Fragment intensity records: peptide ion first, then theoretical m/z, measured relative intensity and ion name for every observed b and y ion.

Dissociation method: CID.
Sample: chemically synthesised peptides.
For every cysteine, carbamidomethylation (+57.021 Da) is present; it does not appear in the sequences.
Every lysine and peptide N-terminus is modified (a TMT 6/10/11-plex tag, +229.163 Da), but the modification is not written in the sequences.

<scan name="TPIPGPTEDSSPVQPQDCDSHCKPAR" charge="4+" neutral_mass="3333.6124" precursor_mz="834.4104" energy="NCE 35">
<MZ>1012.486 541.355 850.396 675.326 932.096 1056.002 542.798 1311.663 1157.031 801.869 695.429 1099.518 880.737 963.959 771.690 814.704 733.348 914.425 1221.552 567.266 998.144 331.218 893.529 1022.572 1137.599 1224.631 1272.076 609.952 638.407 680.327 737.840 792.482 1054.174 1084.588 1002.141 1349.113</MZ>
<intensity>1.000 0.770 0.490 0.440 0.400 0.220 0.190 0.150 0.140 0.120 0.090 0.080 0.070 0.070 0.060 0.060 0.050 0.050 0.050 0.040 0.040 0.030 0.030 0.030 0.030 0.030 0.030 0.020 0.020 0.020 0.020 0.020 0.020 0.020 0.010 0.010</intensity>
<annotation>"y15²⁺" "b3" "y12²⁺" "y15³⁺" "y23³⁺" "y16²⁺" "y7²⁺" "b11" "y18²⁺" "y11²⁺" "b5" "y17²⁺" "y21³⁺" "y14²⁺" "y18³⁺" "y19³⁺" "y17³⁺" "y13²⁺" "y19²⁺" "y12³⁺" "b23³⁺" "b1" "b7" "b8" "b9" "b10" "y20²⁺" "y13³⁺" "b4" "y9²⁺" "y10²⁺" "b6" "b25³⁺" "y7" "y25³⁺" "y22²⁺"</annotation>
</scan>

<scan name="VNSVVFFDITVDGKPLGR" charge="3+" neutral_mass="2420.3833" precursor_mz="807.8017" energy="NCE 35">
<MZ>428.782 642.896 1137.614 990.564 728.450 1565.841 629.382 442.277 856.557 1047.083 1124.143 700.409 875.519 799.535 971.584 586.353 897.012 1171.700 443.282 486.295 530.314 1022.587 1070.652 329.239 773.943 847.477 946.546 1039.090 1250.698 400.271 535.830 1095.632 1284.784 1399.811</MZ>
<intensity>1.000 0.580 0.250 0.210 0.170 0.160 0.110 0.100 0.100 0.100 0.090 0.080 0.080 0.060 0.060 0.050 0.050 0.050 0.040 0.040 0.040 0.040 0.040 0.030 0.030 0.030 0.030 0.030 0.030 0.020 0.020 0.020 0.020 0.010</intensity>
<annotation>"y6²⁺" "y10²⁺" "b8" "b14²⁺" "b5" "b12" "b4" "y4" "y6" "y17²⁺" "b17²⁺" "y11²⁺" "b6" "y5" "y7" "y9²⁺" "y14²⁺" "y9" "b2" "y7²⁺" "b3" "b7" "y8" "b1" "y12²⁺" "y13²⁺" "y15²⁺" "b15²⁺" "b9" "y5²⁺" "y8²⁺" "b16²⁺" "y10" "y11"</annotation>
</scan>

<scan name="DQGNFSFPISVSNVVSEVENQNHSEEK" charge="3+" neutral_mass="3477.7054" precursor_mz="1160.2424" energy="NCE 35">
<MZ>1025.489 1235.626 721.393 1227.619 1343.639 878.421 972.495 858.452 1344.669 1658.782 1214.596 879.429 791.389 1421.726 1442.707 829.895 1029.500 1122.542 1423.183 1757.850 505.318 644.320 1820.938 607.802 634.361 1322.658 1379.667 1721.870 376.276 1100.553 985.984 1508.758 1552.226 1571.750 1622.801 473.256 672.323 928.963 1301.153 786.379 1079.035 1503.736 345.197 530.277 1487.704 1567.765 429.730 1418.204 1475.225 1907.970 486.751 1856.919 1970.962</MZ>
<intensity>1.000 0.360 0.350 0.340 0.270 0.260 0.240 0.230 0.230 0.230 0.210 0.200 0.170 0.160 0.160 0.150 0.150 0.150 0.120 0.120 0.100 0.100 0.100 0.090 0.090 0.090 0.090 0.090 0.080 0.080 0.060 0.060 0.060 0.060 0.060 0.050 0.050 0.050 0.050 0.040 0.040 0.040 0.030 0.030 0.030 0.030 0.020 0.020 0.020 0.020 0.010 0.010 0.010</intensity>
<annotation>"b7" "b9" "y4" "y20²⁺" "y9" "b6" "y6" "y5" "y22²⁺" "y12" "y8" "y13²⁺" "b5" "b11" "y10" "y12²⁺" "y16²⁺" "b8" "b24²⁺" "y13" "y2" "b4" "b15" "y8²⁺" "y3" "b10" "b23²⁺" "b14" "y1" "y7" "y15²⁺" "b12" "b26²⁺" "y11" "b13" "b2" "y9²⁺" "y14²⁺" "y21²⁺" "y11²⁺" "y17²⁺" "y25²⁺" "b1" "b3" "b25²⁺" "y26²⁺" "y5²⁺" "y23²⁺" "y24²⁺" "b16" "y6²⁺" "y14" "y15"</annotation>
</scan>

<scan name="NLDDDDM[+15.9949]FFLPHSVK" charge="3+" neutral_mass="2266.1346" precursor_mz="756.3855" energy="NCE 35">
<MZ>796.488 562.376 398.748 1064.440 917.405 1471.661 675.876 376.276 475.344 699.435 1211.509 572.324 802.378 687.351 733.389 909.572 1358.577 350.221 848.416 1056.640 455.290 853.390 896.906 457.297 528.824 790.903 905.930 946.440 344.213 602.358</MZ>
<intensity>1.000 0.415 0.358 0.245 0.226 0.226 0.189 0.170 0.170 0.151 0.151 0.132 0.113 0.094 0.094 0.094 0.094 0.076 0.076 0.076 0.057 0.057 0.057 0.038 0.038 0.038 0.038 0.038 0.019 0.019</intensity>
<annotation>"y5" "y3" "y5²⁺" "b7" "b6" "b10" "y9²⁺" "y1" "y2" "y4" "b8" "b3" "b5" "b4" "y10²⁺" "y6" "b9" "y4²⁺" "y12²⁺" "y7" "y6²⁺" "b12²⁺" "b13²⁺" "b2" "y7²⁺" "y11²⁺" "y13²⁺" "b14²⁺" "b1" "y8²⁺"</annotation>
</scan>

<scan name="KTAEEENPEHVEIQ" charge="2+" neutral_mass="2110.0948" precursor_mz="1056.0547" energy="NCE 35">
<MZ>926.478 983.020 861.957 812.423 1260.684 743.893 1486.779 1146.641 630.845 888.555 1017.598 851.426 625.330 965.469 587.428 679.372 688.476 759.513 1223.554 1524.681 1623.838</MZ>
<intensity>1.000 0.660 0.420 0.410 0.210 0.200 0.130 0.090 0.070 0.050 0.050 0.040 0.030 0.030 0.020 0.020 0.010 0.010 0.010 0.010 0.010</intensity>
<annotation>"b12²⁺" "b13²⁺" "b11²⁺" "b10²⁺" "b7" "b9²⁺" "b9" "b6" "b7²⁺" "b4" "b5" "y7" "y5" "y8" "b1" "b8²⁺" "b2" "b3" "y10" "y13" "b10"</annotation>
</scan>

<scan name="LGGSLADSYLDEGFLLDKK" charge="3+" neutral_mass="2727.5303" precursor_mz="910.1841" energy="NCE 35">
<MZ>704.434 943.537 367.270 843.477 1321.684 733.534 1193.649 639.913 848.561 657.413 961.645 728.450 1206.657 900.021 1996.011 1177.138 1278.819 537.868 544.329 818.490 1093.573 376.276 930.509 343.254 1074.729 1136.627 1165.138 400.276 1001.051 1450.726 611.402 424.784 1407.861 1507.748 761.948 1036.569 457.297 1221.797 1654.816 1767.900 1880.984 1522.888 1093.111 1886.068 1635.972</MZ>
<intensity>1.000 0.960 0.920 0.840 0.520 0.460 0.420 0.390 0.330 0.300 0.270 0.260 0.240 0.230 0.230 0.220 0.210 0.190 0.190 0.190 0.180 0.140 0.140 0.130 0.130 0.120 0.120 0.110 0.110 0.110 0.100 0.080 0.080 0.080 0.070 0.070 0.060 0.060 0.060 0.060 0.060 0.050 0.040 0.020 0.010</intensity>
<annotation>"y8²⁺" "y12²⁺" "y2²⁺" "b7" "b11" "y2" "y18²⁺" "y7²⁺" "y3" "b5" "y4" "b6" "b10" "y11²⁺" "b17" "b18²⁺" "y7" "y5²⁺" "b4" "y10²⁺" "b9" "y1" "b8" "b1" "y5" "y16²⁺" "y17²⁺" "b2" "y13²⁺" "b12" "y6²⁺" "y3²⁺" "y8" "b13" "y9²⁺" "y14²⁺" "b3" "y6" "b14" "b15" "b16" "y9" "y15²⁺" "y12" "y10"</annotation>
</scan>

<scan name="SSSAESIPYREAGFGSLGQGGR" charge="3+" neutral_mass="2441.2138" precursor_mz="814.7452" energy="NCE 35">
<MZ>876.445 778.378 782.894 1135.549 691.346 1063.517 776.387 891.462 654.343 1134.558 1006.506 731.379 1077.537 935.469 976.485 1020.001 754.383 1013.508 562.303 1106.048 474.242 718.865 928.455 984.997 856.428 878.448 884.939 940.966 317.202 727.860 988.515 587.326 646.329 832.929 1151.578 289.162 417.220 491.266 568.278 674.358 439.728 503.757 366.193 404.234 1768.870</MZ>
<intensity>1.000 0.952 0.702 0.536 0.500 0.357 0.345 0.298 0.274 0.262 0.226 0.214 0.190 0.167 0.167 0.167 0.143 0.143 0.131 0.131 0.119 0.119 0.119 0.119 0.107 0.107 0.083 0.083 0.071 0.071 0.060 0.048 0.048 0.048 0.048 0.036 0.036 0.036 0.036 0.036 0.024 0.024 0.012 0.012 0.012</intensity>
<annotation>"y17²⁺" "b6" "b13²⁺" "y12" "b5" "y21²⁺" "y15²⁺" "b7" "b10²⁺" "b21²⁺" "y11" "y8" "b19²⁺" "y10" "y19²⁺" "y20²⁺" "b12²⁺" "b18²⁺" "b4" "b20²⁺" "y5" "b11²⁺" "b16²⁺" "b17²⁺" "b14²⁺" "y9" "b15²⁺" "y18²⁺" "b1" "y14²⁺" "b8" "y6" "y13²⁺" "y16²⁺" "b9" "y3" "y4" "b3" "y12²⁺" "y7" "y9²⁺" "y11²⁺" "y8²⁺" "b2" "b15"</annotation>
</scan>